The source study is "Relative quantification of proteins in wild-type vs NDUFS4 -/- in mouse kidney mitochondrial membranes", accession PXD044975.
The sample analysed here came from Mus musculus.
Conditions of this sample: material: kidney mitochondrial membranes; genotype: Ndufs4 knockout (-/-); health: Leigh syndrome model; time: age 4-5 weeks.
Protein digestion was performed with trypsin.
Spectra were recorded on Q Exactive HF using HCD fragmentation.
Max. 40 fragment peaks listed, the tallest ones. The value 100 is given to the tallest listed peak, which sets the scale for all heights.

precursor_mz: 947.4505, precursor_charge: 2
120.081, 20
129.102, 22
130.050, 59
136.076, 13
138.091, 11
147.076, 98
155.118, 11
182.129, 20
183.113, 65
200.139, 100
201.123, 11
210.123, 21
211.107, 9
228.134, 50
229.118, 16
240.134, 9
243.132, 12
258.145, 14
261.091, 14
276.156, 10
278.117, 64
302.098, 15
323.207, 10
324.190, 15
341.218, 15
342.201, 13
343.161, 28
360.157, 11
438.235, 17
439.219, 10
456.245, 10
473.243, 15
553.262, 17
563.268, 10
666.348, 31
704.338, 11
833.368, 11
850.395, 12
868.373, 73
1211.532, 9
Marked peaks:
- 147.076: y(1)+ +Q
- 278.117: y(2)+ +M
- 850.395: y(7)+
- 1211.532: y(10)+ +TME
- 228.134: b(2)+ +QV
- 341.218: b(3)+ +L
- 456.245: b(4)+ +D
- 130.050: y(1)-NH3+
- 261.091: y(2)-NH3+
- 833.368: y(7)-NH3+
- 210.123: b(2)-H2O+
- 211.107: b(2)-NH3+
- 323.207: b(3)-H2O+
- 324.190: b(3)-NH3+
- 438.235: b(4)-H2O+
- 439.219: b(4)-NH3+
- 553.262: b(5)-NH3+
- 666.348: b(6)-NH3+
- 200.139: a(2)+
- 201.123: LD-CO internal
- 229.118: LD internal
- 240.134: EK-H2O internal
- 243.132: LE internal
- 258.145: EK internal
- 343.161: LDN internal
What it could be:
#1 QVLDNLTMEKSDLEMQ (90%)
Modified residues: none; Molecular formula: C78H132N20O30S2; Theoretical neutral mass: 1892.8860 Da; Precursor mass error: +0.3 ppm; Bonds covered: 7 of 15; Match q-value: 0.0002; From protein: Keratin, type I cytoskeletal 9 (KRT9, P35527); Taxon: Homo sapiens; Neutral mass: 1892.886 Da; Residues whose order the peaks leave open: Q1-V2, N5-L6, T7-E9, K10-E14